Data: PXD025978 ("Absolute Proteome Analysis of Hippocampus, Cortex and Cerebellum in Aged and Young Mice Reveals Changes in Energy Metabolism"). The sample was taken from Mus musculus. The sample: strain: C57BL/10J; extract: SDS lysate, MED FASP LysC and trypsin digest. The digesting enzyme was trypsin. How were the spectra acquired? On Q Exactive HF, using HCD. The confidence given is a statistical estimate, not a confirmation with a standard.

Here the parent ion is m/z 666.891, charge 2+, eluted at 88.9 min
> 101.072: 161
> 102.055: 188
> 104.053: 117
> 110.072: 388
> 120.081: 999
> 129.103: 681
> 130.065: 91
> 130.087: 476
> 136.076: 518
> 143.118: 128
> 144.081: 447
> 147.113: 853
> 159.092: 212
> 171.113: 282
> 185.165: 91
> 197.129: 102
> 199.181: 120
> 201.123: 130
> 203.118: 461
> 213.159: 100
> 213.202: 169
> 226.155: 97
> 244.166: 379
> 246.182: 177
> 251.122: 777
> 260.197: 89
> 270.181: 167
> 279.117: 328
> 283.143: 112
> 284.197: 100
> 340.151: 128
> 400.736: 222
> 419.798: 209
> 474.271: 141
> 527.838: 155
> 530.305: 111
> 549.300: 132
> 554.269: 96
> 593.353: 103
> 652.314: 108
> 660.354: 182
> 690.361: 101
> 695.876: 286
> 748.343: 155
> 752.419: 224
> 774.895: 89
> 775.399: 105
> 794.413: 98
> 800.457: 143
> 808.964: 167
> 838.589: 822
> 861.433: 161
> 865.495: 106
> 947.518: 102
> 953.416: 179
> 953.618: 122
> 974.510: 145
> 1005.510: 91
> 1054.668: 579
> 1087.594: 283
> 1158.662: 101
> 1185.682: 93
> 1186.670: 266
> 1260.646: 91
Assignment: FMTDPIRILVK
Confidence in the match: 99%
Competing matches: none close
Elemental formula: C62H105N15O15S
Cleavages seen: 8 of 10
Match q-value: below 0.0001
Observed mass: 1331.767 Da
What each peak is: y1 = 147.113, y2 = 246.182, y7 = 838.589, y7++ = 419.798, y8 = 953.618, y9 = 1054.668, y9++ = 527.838, y10++ = 593.353, b2 = 279.117, b7 = 861.433, b8 = 974.510, b9 = 1087.594, b10 = 1186.670, y1-H2O = 129.103, y1-NH3 = 130.087, a2 = 251.122, int. LV-CO = 185.165, int. LV = 213.159, M immonium = 104.053, F immonium = 120.081